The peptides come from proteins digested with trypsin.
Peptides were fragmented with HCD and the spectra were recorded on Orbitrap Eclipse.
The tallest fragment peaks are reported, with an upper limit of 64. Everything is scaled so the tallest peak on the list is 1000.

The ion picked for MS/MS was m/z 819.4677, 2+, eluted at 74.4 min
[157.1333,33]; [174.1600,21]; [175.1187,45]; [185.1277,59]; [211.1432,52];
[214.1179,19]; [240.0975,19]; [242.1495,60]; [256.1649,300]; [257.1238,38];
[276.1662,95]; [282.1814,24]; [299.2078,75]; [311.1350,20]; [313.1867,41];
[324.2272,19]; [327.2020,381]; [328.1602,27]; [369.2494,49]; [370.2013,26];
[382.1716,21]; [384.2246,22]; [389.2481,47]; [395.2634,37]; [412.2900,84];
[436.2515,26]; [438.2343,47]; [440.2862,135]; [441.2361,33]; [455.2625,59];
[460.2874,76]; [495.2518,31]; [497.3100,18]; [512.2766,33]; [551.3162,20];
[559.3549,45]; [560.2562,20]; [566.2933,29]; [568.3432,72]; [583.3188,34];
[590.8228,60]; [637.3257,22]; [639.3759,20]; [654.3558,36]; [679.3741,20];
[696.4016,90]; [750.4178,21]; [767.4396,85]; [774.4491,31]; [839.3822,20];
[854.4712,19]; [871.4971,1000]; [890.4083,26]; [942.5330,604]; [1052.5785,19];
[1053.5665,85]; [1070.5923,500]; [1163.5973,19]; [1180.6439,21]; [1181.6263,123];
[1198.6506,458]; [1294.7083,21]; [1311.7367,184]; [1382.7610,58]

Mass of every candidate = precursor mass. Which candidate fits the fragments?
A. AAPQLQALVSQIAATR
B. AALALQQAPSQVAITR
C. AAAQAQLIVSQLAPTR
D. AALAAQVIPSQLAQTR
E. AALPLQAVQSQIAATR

(B)
How many b and y ions does each candidate match? 2 for A, 19 for B, 7 for C, 6 for D and 4 for E.

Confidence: 99%
Annotation:
175.12 → y1
276.17 → y2
389.25 → y3
460.29 → y4
559.35 → y5
774.45 → y7
871.50 → y8
436.25 → y8^2
942.53 → y9
1070.59 → y10
1198.65 → y11
1311.74 → y12
1382.76 → y13
256.16 → b3
327.20 → b4
440.29 → b5
568.34 → b6
696.40 → b7
767.44 → b8
854.47 → y8-NH3
1052.58 → y10-H2O
1053.57 → y10-NH3
1180.64 → y11-H2O
1181.63 → y11-NH3
590.82 → y11-H2O^2
1294.71 → y12-NH3
551.32 → b6-NH3
679.37 → b7-NH3
750.42 → b8-NH3
299.21 → a4
412.29 → a5
157.13 → internal AL-CO
185.13 → internal AL
242.15 → internal LQ
257.12 → internal QQ
313.19 → internal ALQ
328.16 → internal QQA
369.25 → internal ALAL